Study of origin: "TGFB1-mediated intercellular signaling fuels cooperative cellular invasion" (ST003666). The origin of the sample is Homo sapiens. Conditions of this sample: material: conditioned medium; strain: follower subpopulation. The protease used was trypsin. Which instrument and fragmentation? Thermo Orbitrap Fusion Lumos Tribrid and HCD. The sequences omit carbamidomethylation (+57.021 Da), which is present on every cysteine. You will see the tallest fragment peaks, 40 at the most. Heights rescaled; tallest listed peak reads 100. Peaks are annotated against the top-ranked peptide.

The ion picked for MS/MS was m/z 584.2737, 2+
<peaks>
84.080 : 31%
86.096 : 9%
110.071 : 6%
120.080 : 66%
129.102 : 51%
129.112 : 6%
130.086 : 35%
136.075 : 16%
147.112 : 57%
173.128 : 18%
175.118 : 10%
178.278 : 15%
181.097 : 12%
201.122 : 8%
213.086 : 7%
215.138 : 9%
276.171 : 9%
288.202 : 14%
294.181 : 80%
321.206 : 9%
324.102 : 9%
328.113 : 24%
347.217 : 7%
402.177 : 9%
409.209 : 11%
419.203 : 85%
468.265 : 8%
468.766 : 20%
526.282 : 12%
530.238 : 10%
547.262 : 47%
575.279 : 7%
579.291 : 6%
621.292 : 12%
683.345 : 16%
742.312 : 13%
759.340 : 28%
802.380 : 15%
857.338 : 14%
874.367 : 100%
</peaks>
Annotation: 147.112 y1, 294.181 y2, 409.209 y3, 621.292 y5, 419.203 b3, 547.262 b4, 759.340 b6, 874.367 b7, 129.102 y1-H2O, 130.086 y1-NH3, 276.171 y2-H2O, 402.177 b3-NH3, 530.238 b4-NH3, 742.312 b6-NH3, 857.338 b7-NH3, 129.112 a1, 213.086 int PD, 328.113 int PDD, 84.080 immonium K-NH3, 120.080 immonium F
Leading candidate: RFDQPDDFK (99%)
Mods: none
Formula: C52H74N14O17
Calculated mass: 1166.5356 Da
Explained intensity: 76%
Species: Homo sapiens
Order taken from the database: R1-D3, P5-D6